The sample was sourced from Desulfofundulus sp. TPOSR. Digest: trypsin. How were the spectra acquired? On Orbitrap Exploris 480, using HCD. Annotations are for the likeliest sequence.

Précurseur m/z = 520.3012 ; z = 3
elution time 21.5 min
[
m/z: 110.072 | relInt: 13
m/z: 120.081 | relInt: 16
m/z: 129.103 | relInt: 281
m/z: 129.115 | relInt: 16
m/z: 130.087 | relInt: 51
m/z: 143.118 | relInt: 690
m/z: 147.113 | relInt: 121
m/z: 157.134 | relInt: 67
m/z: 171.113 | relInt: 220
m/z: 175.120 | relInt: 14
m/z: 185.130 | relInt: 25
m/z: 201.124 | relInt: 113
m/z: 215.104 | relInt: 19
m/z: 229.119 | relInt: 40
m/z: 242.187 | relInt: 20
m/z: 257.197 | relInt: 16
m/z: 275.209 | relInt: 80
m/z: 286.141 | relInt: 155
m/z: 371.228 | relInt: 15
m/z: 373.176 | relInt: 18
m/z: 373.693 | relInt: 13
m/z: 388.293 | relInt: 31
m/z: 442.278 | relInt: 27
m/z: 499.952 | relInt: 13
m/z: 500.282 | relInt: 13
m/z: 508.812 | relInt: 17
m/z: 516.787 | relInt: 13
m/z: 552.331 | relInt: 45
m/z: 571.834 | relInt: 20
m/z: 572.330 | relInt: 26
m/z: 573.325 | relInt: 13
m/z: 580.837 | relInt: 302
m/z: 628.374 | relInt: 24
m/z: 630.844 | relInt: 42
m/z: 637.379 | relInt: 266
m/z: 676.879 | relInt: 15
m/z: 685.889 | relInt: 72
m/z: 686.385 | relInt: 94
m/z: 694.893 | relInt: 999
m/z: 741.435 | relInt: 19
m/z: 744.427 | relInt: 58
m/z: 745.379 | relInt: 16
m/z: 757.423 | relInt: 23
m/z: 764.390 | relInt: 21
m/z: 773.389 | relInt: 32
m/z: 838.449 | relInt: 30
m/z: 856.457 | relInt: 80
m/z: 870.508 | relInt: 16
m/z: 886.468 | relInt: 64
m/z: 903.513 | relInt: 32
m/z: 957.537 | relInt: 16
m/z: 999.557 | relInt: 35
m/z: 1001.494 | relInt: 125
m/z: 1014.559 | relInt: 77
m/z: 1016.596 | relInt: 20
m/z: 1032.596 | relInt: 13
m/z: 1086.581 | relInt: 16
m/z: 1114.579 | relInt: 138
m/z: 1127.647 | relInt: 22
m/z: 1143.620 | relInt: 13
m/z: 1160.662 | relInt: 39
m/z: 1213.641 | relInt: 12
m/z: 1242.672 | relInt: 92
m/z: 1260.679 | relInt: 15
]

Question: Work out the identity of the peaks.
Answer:
| m/z | ion |
|---|---|
| 694.893 | y12++ |
| 143.118 | a2 |
| 580.837 | y10++ |
| 129.103 | y1-H2O |
| 637.379 | y11++ |
| 171.113 | b2 |
| 286.141 | b3 |
| 147.113 | y1 |
| 201.124 | int(SI) |
| 686.385 | y12-NH3++ |
| 275.209 | y2 |
| 685.889 | y12-H2O++ |
| 744.427 | y13++ |
| 130.087 | y1-NH3 |
| 552.331 | y9++ |
| 229.119 | int(DL) |
| 1160.662 | y10 |
| 388.293 | y3 |
| 572.330 | y10-H2O++ M+1 |
| 628.374 | y5-H2O |
| 571.834 | y10-H2O++ |
| 242.187 | int(IK) |
| 215.104 | int(VD) |
| 373.176 | int(DLGS) |
| 508.812 | y8++ |
| 129.115 | imm. R |
| 257.197 | y2-H2O |
| 371.228 | int(EIK) |
| 500.282 | int(ITRE) |

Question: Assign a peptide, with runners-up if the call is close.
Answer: AVDLGSITREEIKK - firm, 99%

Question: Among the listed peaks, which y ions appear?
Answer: y1, y2, y3, y8, y9, y10, y11, y12 and y13.